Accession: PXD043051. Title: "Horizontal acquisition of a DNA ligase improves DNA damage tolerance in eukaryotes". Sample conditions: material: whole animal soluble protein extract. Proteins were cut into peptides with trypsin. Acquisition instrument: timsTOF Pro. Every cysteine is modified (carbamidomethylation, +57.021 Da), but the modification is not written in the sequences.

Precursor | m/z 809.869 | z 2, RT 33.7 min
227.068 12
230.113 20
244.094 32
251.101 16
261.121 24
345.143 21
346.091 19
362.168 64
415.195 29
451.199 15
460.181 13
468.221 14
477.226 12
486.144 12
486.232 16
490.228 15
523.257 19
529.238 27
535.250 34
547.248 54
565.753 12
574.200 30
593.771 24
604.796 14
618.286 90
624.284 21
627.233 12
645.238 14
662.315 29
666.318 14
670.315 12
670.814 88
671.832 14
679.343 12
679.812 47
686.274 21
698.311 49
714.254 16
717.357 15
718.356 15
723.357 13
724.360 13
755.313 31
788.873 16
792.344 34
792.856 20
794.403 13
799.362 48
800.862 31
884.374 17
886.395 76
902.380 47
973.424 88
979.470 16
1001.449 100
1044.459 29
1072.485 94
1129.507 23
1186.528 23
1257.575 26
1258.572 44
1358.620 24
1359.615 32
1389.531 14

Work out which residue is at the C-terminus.
The residue is asparagine (N).

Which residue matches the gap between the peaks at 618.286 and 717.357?
It works out to 99.071, which fits valine (V) (residue mass 99.068).

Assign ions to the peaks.
internal-TQ 230.11 | y2-NH3 244.09 | a2 251.10 | y2 261.12 | y3-NH3 345.14 | y3 362.17 | y4-H2O 415.20 | y5 490.23 | y6-H2O 529.24 | y6 547.25 | b11²⁺ 593.77 | y7 618.29 | y13-NH3²⁺ 662.32 | y13²⁺ 670.81 | b13²⁺ 679.81 | y8 717.36 | internal-PNHQFV 723.36 | b6 755.31 | precursor-H2O²⁺ 800.86 | b7-H2O 884.37 | b7 902.38 | b8 1001.45 | b9 1072.49 | b10 1129.51 | b11 1186.53 | b12 1257.58 | b13 1358.62 | b13+i 1359.62

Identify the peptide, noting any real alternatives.
DYPNHQFVAGGATQN (confidence 0.99)

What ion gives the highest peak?
Assignment for m/z 1001.449: b8, i.e. the first 8 residues (DYPNHQFV), charge 1+.

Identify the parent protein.
Adenosine kinase (B2ZF68), residues 62 to 76 (shared; other genes: 5).

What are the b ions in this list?
b6, b7, b8, b9, b10, b11, b12 and b13.